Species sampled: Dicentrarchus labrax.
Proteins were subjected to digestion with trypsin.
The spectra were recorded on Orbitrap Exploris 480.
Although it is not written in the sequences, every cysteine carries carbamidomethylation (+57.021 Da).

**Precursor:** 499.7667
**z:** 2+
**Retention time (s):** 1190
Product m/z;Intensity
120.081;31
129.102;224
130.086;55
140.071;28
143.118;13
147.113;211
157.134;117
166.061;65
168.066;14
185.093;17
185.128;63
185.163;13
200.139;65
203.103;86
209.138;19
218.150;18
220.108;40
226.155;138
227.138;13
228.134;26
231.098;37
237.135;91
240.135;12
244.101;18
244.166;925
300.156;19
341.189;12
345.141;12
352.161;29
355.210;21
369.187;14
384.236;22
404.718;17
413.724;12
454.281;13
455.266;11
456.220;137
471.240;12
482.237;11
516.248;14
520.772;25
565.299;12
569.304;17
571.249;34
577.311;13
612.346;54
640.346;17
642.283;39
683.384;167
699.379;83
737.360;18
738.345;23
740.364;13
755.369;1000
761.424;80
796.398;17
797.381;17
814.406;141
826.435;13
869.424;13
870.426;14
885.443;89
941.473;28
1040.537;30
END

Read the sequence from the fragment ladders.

The neutral mass of the precursor (m/z 499.7667, 2+) is 997.519 Da.

y ladder, starting at 19.018 for water plus a proton, read from the C-terminus:
y1 147.113: +128.095 = K
y2 244.166: +97.053 = P
y 612.346: +368.180 = residues not identified by this step
y 699.379: +87.033 = S
y 814.406: +115.027 = D
y 885.443: +71.037 = A
Taking the last y ion from MH+ leaves 113.08 = L/I

b ions: N-terminus first, starting mass one proton (1.007):
b2 185.128: +184.121 = a gap that may be A + L/I (this step gives no order)
b3 300.156: +115.028 = D
b 640.346: +340.190 = residues not identified by this step
b 755.369: +115.023 = D
Interval from the last b ion to the full peptide (MH+ less H2O): 225.15 = a gap that may be K + P (this step gives no order)

The complement of y 612.346 lies 253.16 from b 640.346: a gap that may be P + R (this step gives no order)

Putting the steps together: LADS(253.16 Da)DPK. This is not a full sequence. L is written for L/I.

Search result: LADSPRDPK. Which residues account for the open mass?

- PR: calculated 253.154, observed 253.16
The whole peptide comes to 997.519 Da, against 997.519 measured.

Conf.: 99%
What each peak is:
147.113,y1
244.166,y2
612.346,y5
699.379,y6
814.406,y7
885.443,y8
185.128,b2
300.156,b3
640.346,b6
755.369,b7
129.102,y1-H2O
130.086,y1-NH3
226.155,y2-H2O
227.138,y2-NH3
341.189,y6-H2O 2+
796.398,y7-H2O
797.381,y7-NH3
737.360,b7-H2O
738.345,b7-NH3
369.187,b7-H2O 2+
157.134,a2
185.093,int SP
456.220,int DSPR